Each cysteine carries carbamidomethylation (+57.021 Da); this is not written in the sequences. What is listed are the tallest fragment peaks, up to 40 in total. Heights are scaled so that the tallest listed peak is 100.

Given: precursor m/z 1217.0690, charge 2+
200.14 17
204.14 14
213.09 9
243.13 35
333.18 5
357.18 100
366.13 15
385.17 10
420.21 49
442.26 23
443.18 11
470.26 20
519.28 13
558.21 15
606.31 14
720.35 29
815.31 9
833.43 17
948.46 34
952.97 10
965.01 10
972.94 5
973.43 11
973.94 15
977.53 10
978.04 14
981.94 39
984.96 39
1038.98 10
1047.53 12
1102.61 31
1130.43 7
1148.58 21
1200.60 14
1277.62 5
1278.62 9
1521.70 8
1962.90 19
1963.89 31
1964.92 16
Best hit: LENLPDTEDQETVDINSVSEGK at M+1, 90%
Modifications: none
Chemical formula: C100H162N26O44
Calculated mass: 2431.1238 Da
Bond coverage: 14 of 21
Source protein: STE20-like serine/threonine-protein kinase (SLK, Q9H2G2)
Species: Homo sapiens
Measured neutral mass: 2432.123 Da (M+1 peak)
Order not fixed by the main ion series: L1-E2, P5-Q10, G21-K22
Marked peaks: y2 at 204.14, y3 at 333.18, y4 at 420.21, y5 at 519.28, y6 at 606.31, y7 at 720.35, y8 at 833.43, y9 at 948.46, y10 at 1047.53, y11 at 1148.58, y12 at 1277.62, y18 at 1962.90, y18++ at 981.94, b2 at 243.13, b3 at 357.18, b4 at 470.26, y18-H2O++ at 972.94, y18-NH3++ at 973.43, a4 at 442.26, internal-PD at 213.09, internal-PDTE at 443.18, internal-PDTED at 558.21, y18-NH3++ iso1 at 973.94, y12 iso1 at 1278.62, y18 iso1 at 1963.89

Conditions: The origin of the sample is Homo sapiens. Experimental condition: material: cell line; strain: A2780CP70. Protease for the digest: trypsin. Fragment ions were generated by HCD.